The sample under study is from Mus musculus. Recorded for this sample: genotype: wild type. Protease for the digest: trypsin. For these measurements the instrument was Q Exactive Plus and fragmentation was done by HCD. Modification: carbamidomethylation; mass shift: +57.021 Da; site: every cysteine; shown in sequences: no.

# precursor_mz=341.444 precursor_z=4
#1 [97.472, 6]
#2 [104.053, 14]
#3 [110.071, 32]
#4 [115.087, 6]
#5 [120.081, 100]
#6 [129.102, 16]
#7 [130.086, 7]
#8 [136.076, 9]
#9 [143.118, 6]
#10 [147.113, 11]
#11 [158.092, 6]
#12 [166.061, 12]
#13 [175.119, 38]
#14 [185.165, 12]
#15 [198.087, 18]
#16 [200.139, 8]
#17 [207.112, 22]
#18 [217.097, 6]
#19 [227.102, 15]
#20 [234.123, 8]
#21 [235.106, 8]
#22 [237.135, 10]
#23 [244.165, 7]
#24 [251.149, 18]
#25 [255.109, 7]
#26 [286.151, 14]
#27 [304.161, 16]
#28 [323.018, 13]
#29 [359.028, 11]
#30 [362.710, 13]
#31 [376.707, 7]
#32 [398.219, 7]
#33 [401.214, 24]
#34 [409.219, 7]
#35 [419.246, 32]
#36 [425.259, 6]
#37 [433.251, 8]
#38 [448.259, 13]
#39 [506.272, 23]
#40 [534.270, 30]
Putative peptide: IHFKPELPPER [0.99]
Modifications: none
Molecular formula: C64H99N17O16
Bond coverage: 7 of 10
Source protein: Amine oxidase [flavin-containing] A (Maoa, Q64133)
Residues: 281-291
Neutral mass: 1361.747 Da
Order not fixed by the main ion series: I1-H2, K4-E6
Peaks accounted for:
110.07 imm H
120.08 imm F
158.09 y1-17
175.12 y1
227.10 internal PE
251.15 b2
286.15 y2-18
304.16 y2
376.71 b6^2+
398.22 b3
401.21 y3
433.25 b7^2+